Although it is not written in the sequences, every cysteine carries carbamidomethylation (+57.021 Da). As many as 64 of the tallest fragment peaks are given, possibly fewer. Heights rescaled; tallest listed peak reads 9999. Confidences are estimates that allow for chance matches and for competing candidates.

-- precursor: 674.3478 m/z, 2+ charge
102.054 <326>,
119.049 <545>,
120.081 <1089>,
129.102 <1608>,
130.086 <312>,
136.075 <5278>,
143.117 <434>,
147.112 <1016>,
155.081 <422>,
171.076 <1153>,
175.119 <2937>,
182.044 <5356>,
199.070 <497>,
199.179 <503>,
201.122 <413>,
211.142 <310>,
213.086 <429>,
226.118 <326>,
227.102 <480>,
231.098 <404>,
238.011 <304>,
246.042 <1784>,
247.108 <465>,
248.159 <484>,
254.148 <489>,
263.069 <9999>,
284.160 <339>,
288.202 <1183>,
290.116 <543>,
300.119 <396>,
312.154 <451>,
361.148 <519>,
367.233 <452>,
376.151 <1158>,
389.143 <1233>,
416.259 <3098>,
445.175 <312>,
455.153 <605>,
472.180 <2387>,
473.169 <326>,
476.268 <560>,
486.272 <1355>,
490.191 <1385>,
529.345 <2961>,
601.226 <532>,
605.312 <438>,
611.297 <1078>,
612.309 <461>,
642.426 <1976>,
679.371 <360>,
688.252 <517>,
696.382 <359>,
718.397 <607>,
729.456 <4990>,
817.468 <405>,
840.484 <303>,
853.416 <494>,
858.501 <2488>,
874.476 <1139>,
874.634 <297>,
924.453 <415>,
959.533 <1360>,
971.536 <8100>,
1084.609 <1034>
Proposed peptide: [Gln->pyro-Glu]-QNYTESLIQIR (99%)
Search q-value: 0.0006 | From protein: ZZ-type zinc finger-containing protein (DDB_G0276057, Q75JM6) | Neutral mass: 1346.681 Da
Peaks accounted for: 102.05: imm. E, 136.08: imm. Y, 175.12: y1, 288.20: y2, 361.15: a3, 389.14: b3, 416.26: y3, 472.18: b4-H2O, 473.17: b4-NH3, 490.19: b4, 529.35: y4, 601.23: b5-H2O, 642.43: y5, 688.25: b6-H2O, 729.46: y6, 840.48: y7-H2O, 858.50: y7

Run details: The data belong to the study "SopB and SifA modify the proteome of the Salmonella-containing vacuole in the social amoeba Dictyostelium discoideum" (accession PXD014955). The study's record names Dictyostelium discoideum and Salmonella enterica subsp. enterica serovar Typhimurium str. 14028S. Sample conditions: fraction: gel slice 4. The digest was prepared with trypsin. These are HCD spectra acquired on Q Exactive.